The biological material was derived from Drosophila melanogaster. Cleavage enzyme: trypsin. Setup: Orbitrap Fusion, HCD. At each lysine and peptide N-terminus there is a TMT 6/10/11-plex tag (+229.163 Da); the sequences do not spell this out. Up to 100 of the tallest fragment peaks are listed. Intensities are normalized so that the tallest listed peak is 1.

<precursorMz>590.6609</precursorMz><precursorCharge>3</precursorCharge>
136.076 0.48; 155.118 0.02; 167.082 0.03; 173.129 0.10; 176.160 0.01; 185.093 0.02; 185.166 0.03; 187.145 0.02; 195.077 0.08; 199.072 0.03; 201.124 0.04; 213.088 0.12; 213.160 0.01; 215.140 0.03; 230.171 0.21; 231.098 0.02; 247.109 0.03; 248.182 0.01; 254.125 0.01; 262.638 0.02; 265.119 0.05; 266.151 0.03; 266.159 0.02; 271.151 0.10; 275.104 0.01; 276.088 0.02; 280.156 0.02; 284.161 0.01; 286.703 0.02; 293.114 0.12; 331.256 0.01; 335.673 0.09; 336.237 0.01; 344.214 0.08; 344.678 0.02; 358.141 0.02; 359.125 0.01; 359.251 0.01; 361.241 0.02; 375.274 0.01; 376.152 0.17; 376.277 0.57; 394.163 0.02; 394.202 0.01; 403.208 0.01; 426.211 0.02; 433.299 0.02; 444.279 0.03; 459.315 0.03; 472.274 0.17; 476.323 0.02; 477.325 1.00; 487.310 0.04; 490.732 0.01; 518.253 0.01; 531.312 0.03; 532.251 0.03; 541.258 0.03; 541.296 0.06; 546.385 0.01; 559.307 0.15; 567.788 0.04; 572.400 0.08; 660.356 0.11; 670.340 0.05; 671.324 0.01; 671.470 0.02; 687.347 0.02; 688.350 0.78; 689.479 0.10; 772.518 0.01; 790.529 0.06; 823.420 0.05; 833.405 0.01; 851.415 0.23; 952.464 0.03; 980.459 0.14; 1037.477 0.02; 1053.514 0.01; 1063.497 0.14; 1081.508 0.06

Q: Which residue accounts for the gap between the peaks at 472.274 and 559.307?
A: Difference 87.033, in line with serine (S) (residue mass 87.032).

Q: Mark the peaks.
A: 136.076 (imm. Y), 173.129 (TV-CO internal), 185.166 (VL-CO internal), 187.145 (LT-CO internal), 201.124 (TV internal), 213.088 (ET-H2O internal), 213.160 (VL internal), 215.140 (LT internal), 230.171 (cleaved tag), 231.098 (ET internal), 265.119 (EY-CO internal), 275.104 (EY-H2O internal), 286.703 (y(3)-H2O(2+)), 293.114 (EY internal), 336.237 (y(4)-H2O(2+)), 344.214 (b(1)), 359.251 (y(1)-NH3), 376.152 (YET-H2O internal), 376.277 (y(1)), 394.163 (YET internal), 444.279 (a(2)), 459.315 (y(2)-H2O), 472.274 (b(2)), 477.325 (y(2)), 531.312 (a(3)), 541.296 (b(3)-H2O), 559.307 (b(3)), 572.400 (y(3)-H2O), 660.356 (a(4)), 670.340 (b(4)-H2O), 671.324 (b(4)-NH3), 671.470 (y(4)-H2O), 688.350 (b(4)), 689.479 (y(4)), 772.518 (y(5)-H2O), 790.529 (y(5)), 823.420 (a(5)), 833.405 (b(5)-H2O), 851.415 (b(5)), 952.464 (a(6)), 980.459 (b(6)), 1053.514 (a(7)), 1063.497 (b(7)-H2O), 1081.508 (b(7))

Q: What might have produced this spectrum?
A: NQSEYETVLTK
Certainty: 0.99

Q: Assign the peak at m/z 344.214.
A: mz=344.214; ion=b(1); description=the first residue (N), charge 1+